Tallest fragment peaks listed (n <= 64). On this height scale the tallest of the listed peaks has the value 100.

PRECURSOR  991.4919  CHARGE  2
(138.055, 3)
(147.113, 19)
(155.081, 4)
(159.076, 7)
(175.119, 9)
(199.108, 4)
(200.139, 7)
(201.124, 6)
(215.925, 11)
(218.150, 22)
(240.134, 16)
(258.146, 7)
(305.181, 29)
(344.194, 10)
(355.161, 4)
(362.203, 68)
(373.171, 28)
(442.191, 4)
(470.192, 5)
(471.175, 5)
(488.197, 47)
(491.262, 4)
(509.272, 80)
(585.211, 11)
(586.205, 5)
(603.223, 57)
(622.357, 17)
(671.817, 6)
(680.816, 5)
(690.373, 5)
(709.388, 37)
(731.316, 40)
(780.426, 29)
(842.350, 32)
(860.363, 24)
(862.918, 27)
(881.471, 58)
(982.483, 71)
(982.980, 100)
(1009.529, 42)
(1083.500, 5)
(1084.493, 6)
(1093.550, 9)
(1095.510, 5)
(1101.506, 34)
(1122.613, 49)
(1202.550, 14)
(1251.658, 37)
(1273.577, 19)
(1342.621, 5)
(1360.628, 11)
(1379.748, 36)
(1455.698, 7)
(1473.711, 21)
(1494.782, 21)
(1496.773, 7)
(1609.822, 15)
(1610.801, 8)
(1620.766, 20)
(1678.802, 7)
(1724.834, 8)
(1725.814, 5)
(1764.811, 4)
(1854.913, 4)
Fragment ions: 147.113 = y1 +K | 218.150 = y2 +A | 305.181 = y3 +S | 362.203 = y4 +G | 509.272 = y5 +F | 622.357 = y6 +I | 709.388 = y7 +S | 780.426 = y8 +A | 881.471 = y9 +T | 1009.529 = y10 +Q | 1122.613 = y11 +L | 1251.658 = y12 +E | 1379.748 = y13 +K | 690.373 = y13 2+ | 1494.782 = y14 +D | 1609.822 = y15 +D | 1724.834 = y16 +D | 862.918 = y16 2+ | 258.146 = b2 +KE | 373.171 = b3 +D | 488.197 = b4 +D | 603.223 = b5 +D | 731.316 = b6 +K | 860.363 = b7 +E | 1101.506 = b9 +LQ | 1202.550 = b10 +T | 1273.577 = b11 +A | 1360.628 = b12 +S | 680.816 = b12 2+ | 1473.711 = b13 +I | 1620.766 = b14 +F | 1764.811 = b16 +GS | 200.139 = y2-H2O | 201.124 = y2-NH3 | 344.194 = y4-H2O | 491.262 = y5-H2O | 240.134 = b2-H2O | 355.161 = b3-H2O | 470.192 = b4-H2O | 471.175 = b4-NH3 | 585.211 = b5-H2O | 586.205 = b5-NH3 | 842.350 = b7-H2O | 1083.500 = b9-H2O | 1084.493 = b9-NH3 | 1342.621 = b12-H2O | 671.817 = b12-H2O 2+ | 1455.698 = b13-H2O | 982.483 = precursor-H2O 2+ | 982.980 = precursor-NH3 2+ | 159.076 = internal AS
Peptide call: KEDDDKELQTASIFGSAK (99%)
Mods: none
Chemical formula: C84H136N22O33
Calculated mass: 1980.9640 Da
Error: +2.6 ppm
Explained intensity: 94%
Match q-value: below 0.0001
Order taken from the database: K1-E2

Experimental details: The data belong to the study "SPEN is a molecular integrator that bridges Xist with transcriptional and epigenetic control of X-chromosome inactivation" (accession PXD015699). The sample analysed here came from Mus musculus. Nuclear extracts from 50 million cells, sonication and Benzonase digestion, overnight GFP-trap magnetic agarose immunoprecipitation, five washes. The proteins underwent trypsin digestion. Instrument = Q Exactive HF-X; fragmentation = HCD.